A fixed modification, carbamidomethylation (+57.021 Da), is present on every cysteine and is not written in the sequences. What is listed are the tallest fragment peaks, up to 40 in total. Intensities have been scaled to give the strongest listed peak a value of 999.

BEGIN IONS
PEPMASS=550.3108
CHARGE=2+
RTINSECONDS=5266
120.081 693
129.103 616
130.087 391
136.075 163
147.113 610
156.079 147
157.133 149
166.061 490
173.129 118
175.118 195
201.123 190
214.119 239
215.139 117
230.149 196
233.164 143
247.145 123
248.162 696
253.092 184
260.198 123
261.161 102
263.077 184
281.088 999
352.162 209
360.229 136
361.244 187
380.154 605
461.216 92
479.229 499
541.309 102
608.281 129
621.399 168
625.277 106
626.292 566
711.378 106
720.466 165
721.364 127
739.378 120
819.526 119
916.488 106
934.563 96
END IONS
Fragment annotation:
- imm. F, 120.08
- y1-18, 129.10
- y1-17, 130.09
- y1, 147.11
- b1, 166.06
- int(IT), 215.14
- y2-18, 230.15
- int(FL-28), 233.16
- int(VF), 247.15
- y2, 248.16
- a2, 253.09
- int(FL), 261.16
- b2-18, 263.08
- b2, 281.09
- a3, 352.16
- int(VFL), 360.23
- y3, 361.24
- b3, 380.15
- b4-18, 461.22
- b4, 479.23
- p-18(2+), 541.31
- b5-18, 608.28
- y5, 621.40
- b5, 626.29
- a6, 711.38
- y6, 720.47
- b6-18, 721.36
- b6, 739.38
- y7, 819.53
- y8, 934.56
Ranking: {"[Formyl]-HDVVFLITK": 0.90}
Modified residues: formylation on the N-terminus; Chemical formula: C52H82N12O14; Theoretical neutral mass: 1098.6073 Da; Matched intensity: 85%; Backbone bonds with an ion: 8 of 8; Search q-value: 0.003; Species: Rattus norvegicus; Neutral mass: 1098.607 Da; Stretches of unproven order: none

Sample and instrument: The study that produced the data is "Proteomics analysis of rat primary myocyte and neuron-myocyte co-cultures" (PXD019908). The sample was sourced from Rattus norvegicus. The sample: material: neonatal cardiomyocyte and sympathetic neuron co-culture cells; treatment: co-culture with sympathetic stellate neurons. Cleavage enzyme: trypsin. Spectra from Q Exactive.